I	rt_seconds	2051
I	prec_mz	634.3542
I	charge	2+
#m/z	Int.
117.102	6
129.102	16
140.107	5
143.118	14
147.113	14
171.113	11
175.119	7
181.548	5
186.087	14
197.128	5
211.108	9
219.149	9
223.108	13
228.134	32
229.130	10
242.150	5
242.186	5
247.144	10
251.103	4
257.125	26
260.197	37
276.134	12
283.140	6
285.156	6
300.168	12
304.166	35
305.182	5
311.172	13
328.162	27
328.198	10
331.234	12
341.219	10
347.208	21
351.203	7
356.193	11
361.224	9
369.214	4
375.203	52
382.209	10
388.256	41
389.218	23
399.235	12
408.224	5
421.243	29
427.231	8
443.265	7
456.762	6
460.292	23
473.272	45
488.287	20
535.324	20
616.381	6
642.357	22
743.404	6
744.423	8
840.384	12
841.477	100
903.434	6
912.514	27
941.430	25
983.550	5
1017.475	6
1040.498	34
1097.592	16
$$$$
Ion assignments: 129.102 -> y1-H2O; 143.118 -> a2; 147.113 -> y1; 171.113 -> b2; 186.087 -> internal-AGG; 228.134 -> b3; 257.125 -> internal-AGGA; 285.156 -> b4; 305.182 -> y3; 328.198 -> a5; 351.203 -> internal-PSK[+56.0262]-H2O; 356.193 -> b5; 369.214 -> internal-PSK[+56.0262]; 389.218 -> b9-H2O++; 399.235 -> a6; 421.243 -> y8++; 427.231 -> b6; 456.762 -> y9++; 473.272 -> y5; 744.423 -> y7; 841.477 -> y8; 912.514 -> y9; 983.550 -> y10; 1097.592 -> y12
Likeliest peptide: VAGGAAPSK[+56.0262]PASAK, very likely
Mods: propionylation on K9; Elemental formula: C55H94N16O18; Bond coverage: 9 of 13; Protein: Nucleolar and coiled-body phosphoprotein 1 (NOLC1, Q14978); Position in protein: 497-510; Observed mass: 1266.694 Da

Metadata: Organisms in this study: Escherichia coli and Homo sapiens. The study tests whether pre-fixing cells with 4% formaldehyde, optionally followed by Triton X-100 permeabilization, preserves cell structure and improves in situ protein labeling and crosslinking for crosslinking mass spectrometry. These runs are monovalent NHS-ester labeling experiments in A549 lung carcinoma cells, comparing live cells with formaldehyde-fixed and fixed plus permeabilized cells, to measure the percent of the proteome labeled. Recorded for this sample: strain: A549; material: cells; treatment: no fixation; dose: 1 mM labeling reagent; time: 30 min labeling; medium: Ham's F-12K with 10% FBS. The peptides come from proteins digested with trypsin. Fragmentation was carried out by HCD, with Orbitrap Eclipse as the instrument.